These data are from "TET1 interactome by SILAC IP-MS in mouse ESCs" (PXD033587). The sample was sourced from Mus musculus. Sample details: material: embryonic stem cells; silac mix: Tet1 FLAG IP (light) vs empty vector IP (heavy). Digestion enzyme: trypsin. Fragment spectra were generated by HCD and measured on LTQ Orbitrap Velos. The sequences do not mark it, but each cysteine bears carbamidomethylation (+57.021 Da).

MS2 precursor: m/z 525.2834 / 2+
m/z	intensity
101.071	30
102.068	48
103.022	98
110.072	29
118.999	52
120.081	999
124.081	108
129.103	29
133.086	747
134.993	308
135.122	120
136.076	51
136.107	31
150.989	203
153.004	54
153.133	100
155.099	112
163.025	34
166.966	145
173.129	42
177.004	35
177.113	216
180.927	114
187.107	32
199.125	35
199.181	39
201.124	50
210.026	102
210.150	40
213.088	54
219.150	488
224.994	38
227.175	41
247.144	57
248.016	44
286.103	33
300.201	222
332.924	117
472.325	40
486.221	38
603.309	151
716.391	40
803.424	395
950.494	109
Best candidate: VFSLSSEFK[+6.0201], probability 99%
Mods: a heavy SILAC label on K9
Formula: C43[13C]6H74N10O15
Intensity explained: 48%
Bonds covered: 6 of 8
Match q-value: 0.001
Source protein: U5 small nuclear ribonucleoprotein 200 kDa helicase (Snrnp200, Q6P4T2)
Position in protein: 1017-1025
Protein's organism: Mus musculus
Precursor neutral mass: 1048.552 Da
Order not shown by the fragments: S5-E7
Peak assignments:
immonium F	120.08
y1-H2O	135.12
y1-NH3	136.11
y1	153.13
internal-SL-CO	173.13
internal-SL	201.12
a2	219.15
b2	247.14
y2	300.20
y5	603.31
y6	716.39
y7	803.42
y8	950.49